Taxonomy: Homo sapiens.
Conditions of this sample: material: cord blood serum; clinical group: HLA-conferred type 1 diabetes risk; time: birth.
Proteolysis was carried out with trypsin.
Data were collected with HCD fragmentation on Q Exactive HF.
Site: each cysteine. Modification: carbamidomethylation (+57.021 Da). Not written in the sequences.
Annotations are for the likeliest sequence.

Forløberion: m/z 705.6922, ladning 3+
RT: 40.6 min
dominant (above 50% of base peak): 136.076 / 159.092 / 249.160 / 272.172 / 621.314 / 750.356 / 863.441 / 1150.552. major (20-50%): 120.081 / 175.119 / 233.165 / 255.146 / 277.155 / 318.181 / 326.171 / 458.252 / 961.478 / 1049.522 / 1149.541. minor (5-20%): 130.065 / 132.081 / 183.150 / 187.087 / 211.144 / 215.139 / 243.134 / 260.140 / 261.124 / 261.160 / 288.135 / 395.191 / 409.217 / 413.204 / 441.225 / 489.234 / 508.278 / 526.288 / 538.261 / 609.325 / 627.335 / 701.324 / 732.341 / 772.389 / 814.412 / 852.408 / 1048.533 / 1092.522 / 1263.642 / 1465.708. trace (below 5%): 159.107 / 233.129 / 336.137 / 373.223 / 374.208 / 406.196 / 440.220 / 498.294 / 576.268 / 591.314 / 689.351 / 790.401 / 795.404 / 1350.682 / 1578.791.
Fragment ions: 175.119 = y1, 272.172 = y2, 458.252 = y3, 621.314 = y4, 750.356 = y5, 863.441 = y6, 1049.522 = y7, 1263.642 = y9, 1350.682 = y10, 1465.708 = y11, 1578.791 = y12, 277.155 = b2, 440.220 = b3, 852.408 = b7, 255.146 = y2-NH3, 441.225 = y3-NH3, 732.341 = y5-H2O, 1048.533 = b9-H2O, 249.160 = a2, 183.150 = int. PL-CO, 211.144 = int. PL, 215.139 = int. LT, 233.129 = int. YP-CO, 243.134 = int. IE, 260.140 = int. TW-CO, 261.124 = int. YP, 288.135 = int. TW, 326.171 = int. PLD, 374.208 = int. IYP, 406.196 = int. IEY, 413.204 = int. PLDS, 489.234 = int. YPLD, 526.288 = int. PLDSL, 627.335 = int. PLDSLT, 136.076 = imm(Y), 159.092 = imm(W)
Candidate peptides:
  YIYPLDSLTWIEYWPR [99%]
Share of listed intensity explained: 67%; Bonds covered: 13 of 15; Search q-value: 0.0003; Protein match: Complement C5 (C5, P01031); Position in protein: 1635-1650; Precursor neutral mass: 2114.055 Da; Residues the ladder does not order: Y1-I2, L8-T9